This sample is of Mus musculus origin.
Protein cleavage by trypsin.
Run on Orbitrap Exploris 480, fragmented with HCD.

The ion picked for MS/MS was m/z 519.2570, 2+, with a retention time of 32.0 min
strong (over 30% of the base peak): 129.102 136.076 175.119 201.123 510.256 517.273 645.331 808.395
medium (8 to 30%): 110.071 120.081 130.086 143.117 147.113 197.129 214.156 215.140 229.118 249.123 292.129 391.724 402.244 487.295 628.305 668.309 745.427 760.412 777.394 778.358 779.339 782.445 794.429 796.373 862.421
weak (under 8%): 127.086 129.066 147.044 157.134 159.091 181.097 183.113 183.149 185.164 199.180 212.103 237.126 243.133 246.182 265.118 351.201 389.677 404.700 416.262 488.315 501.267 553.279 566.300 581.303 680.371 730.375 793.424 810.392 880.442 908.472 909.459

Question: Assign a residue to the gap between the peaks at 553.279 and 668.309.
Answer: The spacing of 115.030 matches aspartate (D), whose residue mass is 115.027.

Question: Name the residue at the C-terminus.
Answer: K (lysine).

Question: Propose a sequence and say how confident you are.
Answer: QIQDAMGFK 0.99

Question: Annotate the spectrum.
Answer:
120.08 immonium F
129.10 y1-H2O
130.09 y1-NH3
147.11 y1
214.16 a2
351.20 y3
389.68 y7-H2O++
510.26 precursor-H2O++
553.28 y5
668.31 y6
778.36 y7-H2O
779.34 y7-NH3
796.37 y7
909.46 y8

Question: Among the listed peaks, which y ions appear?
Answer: y1, y3, y5, y6, y7 and y8.

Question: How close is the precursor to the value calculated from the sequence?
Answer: Error -1.7 ppm vs. calculated m/z 519.2579.